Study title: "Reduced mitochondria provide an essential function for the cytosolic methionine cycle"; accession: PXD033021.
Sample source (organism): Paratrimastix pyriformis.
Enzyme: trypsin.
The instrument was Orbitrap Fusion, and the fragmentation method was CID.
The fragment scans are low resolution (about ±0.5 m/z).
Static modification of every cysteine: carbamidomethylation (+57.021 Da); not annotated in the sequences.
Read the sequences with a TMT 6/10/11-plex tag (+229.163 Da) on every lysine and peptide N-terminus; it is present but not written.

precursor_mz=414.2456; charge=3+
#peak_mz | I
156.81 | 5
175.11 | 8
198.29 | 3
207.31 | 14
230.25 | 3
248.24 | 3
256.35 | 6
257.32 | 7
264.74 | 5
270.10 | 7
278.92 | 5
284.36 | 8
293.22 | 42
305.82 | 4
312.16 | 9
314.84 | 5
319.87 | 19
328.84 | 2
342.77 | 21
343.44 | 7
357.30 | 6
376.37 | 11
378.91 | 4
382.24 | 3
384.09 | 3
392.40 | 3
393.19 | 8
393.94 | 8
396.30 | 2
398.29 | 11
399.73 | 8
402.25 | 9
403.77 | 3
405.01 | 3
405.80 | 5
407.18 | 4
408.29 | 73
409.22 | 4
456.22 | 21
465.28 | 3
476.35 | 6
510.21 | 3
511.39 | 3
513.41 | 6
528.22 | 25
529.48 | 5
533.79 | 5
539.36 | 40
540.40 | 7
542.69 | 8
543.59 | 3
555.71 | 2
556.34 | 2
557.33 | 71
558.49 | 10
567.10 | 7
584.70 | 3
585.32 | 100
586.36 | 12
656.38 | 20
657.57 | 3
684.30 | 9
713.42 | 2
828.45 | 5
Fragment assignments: {"y1": 175.11, "y2": 312.16, "y3²⁺": 207.31, "y4": 528.22, "y4²⁺": 264.74, "y5": 585.32, "y5²⁺": 293.22, "y6": 684.30, "y6²⁺": 342.77, "y7²⁺": 393.19, "b3": 557.33, "b4": 656.38, "b5": 713.42, "b6": 828.45, "b7²⁺": 465.28, "b8²⁺": 533.79, "y4-H2O": 510.21, "b3-H2O": 539.36, "b4-H2O²⁺": 319.87, "b2 or b7-H2O²⁺": 456.22, "parent-H2O³⁺": 408.29, "b3-H2O isotope": 540.40, "b3 isotope": 558.49, "y5 isotope": 586.36, "b4 isotope": 657.57}
Peptide: ILTVGDTHR
Match probability: 99%
Modifications: only the fixed ones
Molecular formula: C51[13C]4H94N15[15N]O16
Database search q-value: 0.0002
Protein match: Phosphorylase superfamily protein (PAPYR_2358, A0ABQ8UQ64)
Residues: 32-40
Taxon: Paratrimastix pyriformis
Observed mass: 1239.715 Da